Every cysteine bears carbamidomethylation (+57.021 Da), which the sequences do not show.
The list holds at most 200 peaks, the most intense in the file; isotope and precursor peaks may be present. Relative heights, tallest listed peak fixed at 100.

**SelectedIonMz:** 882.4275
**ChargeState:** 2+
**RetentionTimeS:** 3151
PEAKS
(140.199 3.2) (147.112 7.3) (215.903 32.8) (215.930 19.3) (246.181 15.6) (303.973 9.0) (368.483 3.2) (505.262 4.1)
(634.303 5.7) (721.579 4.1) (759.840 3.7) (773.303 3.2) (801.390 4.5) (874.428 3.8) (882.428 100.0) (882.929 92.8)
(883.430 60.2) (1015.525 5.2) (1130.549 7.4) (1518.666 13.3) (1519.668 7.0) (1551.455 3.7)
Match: LGLMRDDTIDEGSDVK
Confidence: strong
PTMs: none
Elemental formula: C72H122N20O29S
Calculated monoisotopic mass: 1762.8407 Da
Intensity explained: 80%
From protein: Cytochrome b-c1 complex subunit 7 (uqcrb, Q4VBV1)
Residues: 30-45
Species: Danio rerio
Peak labels:
- y1, 147.112
- y2, 246.181
- y5, 505.262
- y6, 634.303
- b7, 801.390
- b9, 1015.525
- b10, 1130.549
- b14, 1518.666
- b14^2+, 759.840
- precursor^2+, 882.428
- precursor^2+ isotope, 882.929
- precursor^2+ 2nd isotope, 883.430
- b14 isotope, 1519.668

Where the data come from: The sample was prepared from Danio rerio. Experimental condition: material: photoreceptor outer segments (retina); genotype: bbs1 knockout; time: adult, 5 months; extract: sucrose gradient enriched outer segments. enzyme=trypsin. Mass spectrometer: Q Exactive HF. Fragmentation method: HCD.